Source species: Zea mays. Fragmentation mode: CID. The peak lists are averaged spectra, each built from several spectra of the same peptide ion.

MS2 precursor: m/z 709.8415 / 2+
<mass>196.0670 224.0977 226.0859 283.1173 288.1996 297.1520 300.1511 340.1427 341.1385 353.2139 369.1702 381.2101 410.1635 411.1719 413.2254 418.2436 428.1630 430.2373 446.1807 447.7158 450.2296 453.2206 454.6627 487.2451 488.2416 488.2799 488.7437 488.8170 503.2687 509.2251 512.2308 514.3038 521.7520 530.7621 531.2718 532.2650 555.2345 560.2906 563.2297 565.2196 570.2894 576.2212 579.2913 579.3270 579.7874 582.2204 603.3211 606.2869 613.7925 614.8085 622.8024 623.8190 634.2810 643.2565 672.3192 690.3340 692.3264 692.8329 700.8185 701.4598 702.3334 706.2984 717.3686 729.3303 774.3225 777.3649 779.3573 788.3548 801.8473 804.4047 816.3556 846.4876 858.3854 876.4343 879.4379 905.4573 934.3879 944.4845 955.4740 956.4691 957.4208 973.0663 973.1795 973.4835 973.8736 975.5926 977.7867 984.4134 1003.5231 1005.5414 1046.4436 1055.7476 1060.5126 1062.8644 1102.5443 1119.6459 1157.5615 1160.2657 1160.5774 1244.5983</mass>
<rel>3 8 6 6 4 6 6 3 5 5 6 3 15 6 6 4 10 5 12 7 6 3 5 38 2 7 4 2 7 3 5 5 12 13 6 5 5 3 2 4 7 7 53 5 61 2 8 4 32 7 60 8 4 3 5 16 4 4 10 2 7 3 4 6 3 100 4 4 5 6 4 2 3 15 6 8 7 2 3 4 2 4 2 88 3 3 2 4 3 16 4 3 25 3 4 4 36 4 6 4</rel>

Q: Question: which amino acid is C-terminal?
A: Arginine, i.e. R.

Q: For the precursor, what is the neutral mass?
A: Computed: 1417.668 Da. Method: (m/z − 1.00728) × 2.

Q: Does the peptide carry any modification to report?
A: No modification to report.

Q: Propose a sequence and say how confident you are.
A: SSSPSPVSSDAELR
Conf.: confident

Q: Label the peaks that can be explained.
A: y2 (288.1996), b4-18 (341.1385), internal-SPSP (369.1702), internal-PSPV (381.2101), b5 (446.1807), y9^2 (487.2451), y4 (488.2799), y10-18^2 (521.7520), y10^2 (530.7621), y10^2+i (531.2718), y11-18^2 (570.2894), y11^2 (579.2913), y11^2+i (579.7874), y12-18^2 (613.7925), y12^2 (622.8024), y6-18 (672.3192), y6 (690.3340), precursor-18^2 (700.8185), b8 (729.3303), y7 (777.3649), b9 (816.3556), y8 (876.4343), y9-18 (955.4740), y9-17 (956.4691), y9 (973.4835), b11-18 (984.4134), y10 (1060.5126), y11 (1157.5615)

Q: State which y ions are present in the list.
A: y2, y4, y6, y7, y8, y9, y10, y11 and y12.

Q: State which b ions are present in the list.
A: b5, b8 and b9.

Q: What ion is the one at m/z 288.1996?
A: That peak, m/z 288.1996, is y2: the last 2 residues (LR), charge 1+.